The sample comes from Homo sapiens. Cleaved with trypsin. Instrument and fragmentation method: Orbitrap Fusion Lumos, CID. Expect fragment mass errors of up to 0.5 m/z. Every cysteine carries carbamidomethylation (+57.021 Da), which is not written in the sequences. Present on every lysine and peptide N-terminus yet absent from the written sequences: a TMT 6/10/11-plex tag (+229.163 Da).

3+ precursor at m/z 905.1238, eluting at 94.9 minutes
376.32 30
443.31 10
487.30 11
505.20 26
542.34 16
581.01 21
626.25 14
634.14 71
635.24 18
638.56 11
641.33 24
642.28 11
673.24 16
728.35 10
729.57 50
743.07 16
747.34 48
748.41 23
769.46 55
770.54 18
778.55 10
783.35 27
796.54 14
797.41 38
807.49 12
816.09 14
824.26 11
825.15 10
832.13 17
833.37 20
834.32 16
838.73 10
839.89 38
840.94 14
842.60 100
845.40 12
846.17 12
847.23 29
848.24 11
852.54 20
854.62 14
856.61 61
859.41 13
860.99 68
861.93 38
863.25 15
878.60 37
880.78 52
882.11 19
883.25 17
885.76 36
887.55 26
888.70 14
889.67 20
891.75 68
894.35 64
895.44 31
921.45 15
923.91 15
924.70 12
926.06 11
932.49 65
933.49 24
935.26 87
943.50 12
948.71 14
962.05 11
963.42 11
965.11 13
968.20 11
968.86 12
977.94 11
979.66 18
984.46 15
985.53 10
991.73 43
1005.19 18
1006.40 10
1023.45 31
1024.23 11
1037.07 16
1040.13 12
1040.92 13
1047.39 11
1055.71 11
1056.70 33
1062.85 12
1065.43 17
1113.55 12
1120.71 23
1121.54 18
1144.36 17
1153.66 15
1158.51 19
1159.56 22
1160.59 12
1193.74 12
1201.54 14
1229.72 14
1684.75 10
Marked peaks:
| m/z | ion |
|---|---|
| 376.32 | y(1) |
| 443.31 | b(2) |
| 487.30 | y(2)-H2O |
| 505.20 | y(2) |
| 542.34 | b(3) |
| 634.14 | y(3) |
| 635.24 | y(3) isotope |
| 641.33 | b(4) |
| 642.28 | b(4) isotope |
| 728.35 | b(11)-H3PO4++ |
| 729.57 | y(10)-H3PO4++ |
| 747.34 | y(4) |
| 748.41 | y(4) isotope |
| 769.46 | b(5) |
| 770.54 | b(5) isotope |
| 778.55 | y(10)++ |
| 797.41 | b(12)-H3PO4++ |
| 842.60 | y(11)++ or y(12)-H3PO4++ |
| 891.75 | y(12)++ |
| 894.35 | y(5) |
| 895.44 | y(5) isotope |
| 923.91 | y(13)-H3PO4++ |
| 932.49 | b(6) |
| 933.49 | b(6) isotope |
| 935.26 | b(14)-H3PO4++ |
| 991.73 | b(15)-H3PO4++ |
| 1023.45 | y(6) |
| 1037.07 | y(14)++ |
| 1120.71 | b(17)-H3PO4++ |
| 1158.51 | b(8) |
| 1684.75 | y(11) |
Assignment: VNVVQYPELS(+79.97)DHEFIEEK
Conf.: confident
Modified residues: phosphorylation on S10
Monoisotopic mass: 2712.3454 Da
Bond coverage: 13 of 17
Protein match: Anaphase-promoting complex subunit 1 (ANAPC1, Q9H1A4)
Protein's organism: Homo sapiens
Order taken from the database: V1-N2, L9-H12